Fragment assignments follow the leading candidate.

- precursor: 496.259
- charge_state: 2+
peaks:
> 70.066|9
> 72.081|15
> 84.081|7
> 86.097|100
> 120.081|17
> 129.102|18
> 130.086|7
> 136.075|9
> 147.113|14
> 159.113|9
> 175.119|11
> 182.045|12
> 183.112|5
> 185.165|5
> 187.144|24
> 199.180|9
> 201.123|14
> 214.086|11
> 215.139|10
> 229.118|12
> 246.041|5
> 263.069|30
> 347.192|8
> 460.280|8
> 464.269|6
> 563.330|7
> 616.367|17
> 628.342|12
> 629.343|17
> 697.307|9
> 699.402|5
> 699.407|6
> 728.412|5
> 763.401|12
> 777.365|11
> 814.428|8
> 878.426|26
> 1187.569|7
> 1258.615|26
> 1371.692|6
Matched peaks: [(147.113, "y(1) +K"), (347.192, "y(3) +AE"), (460.280, "y(4) +L"), (616.367, "y(6) +GV"), (763.401, "y(7) +M(ox)"), (878.426, "y(8) +D"), (229.118, "b(2) +ID"), (129.102, "y(1)-H2O"), (130.086, "y(1)-NH3"), (699.402, "y(7)-CH4SO"), (814.428, "y(8)-CH4SO"), (201.123, "a(2)"), (263.069, "internal DM(ox)"), (72.081, "imm. V"), (84.081, "imm. K-NH3"), (86.097, "imm. L/I")]
Proposed peptide: IDM(ox)GVLAEK, 99%
Elemental formula: C42H74N10O15S; Monoisotopic mass: 990.5056 Da; Bond coverage: 6 of 8; Source protein: Eukaryotic translation initiation factor 3 subunit E (TIF3E1, Q9C5Z3); Protein positions: 360-368; Protein's organism: Arabidopsis thaliana; Observed mass: 990.503 Da; Order not fixed by the main ion series: G4-V5, A7-E8

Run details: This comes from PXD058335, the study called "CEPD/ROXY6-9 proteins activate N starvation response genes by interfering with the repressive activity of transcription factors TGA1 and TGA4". Organism of origin: Arabidopsis thaliana. Experimental condition: strain: Col-0; material: root; treatment: biotin 150 µM, 1 h; extract: streptavidin pull-down of biotinylated proteins. Proteolysis: trypsin. MS instrument: Q Exactive HF. Where isotope peaks gave a fragment's charge, it was converted to its singly charged m/z.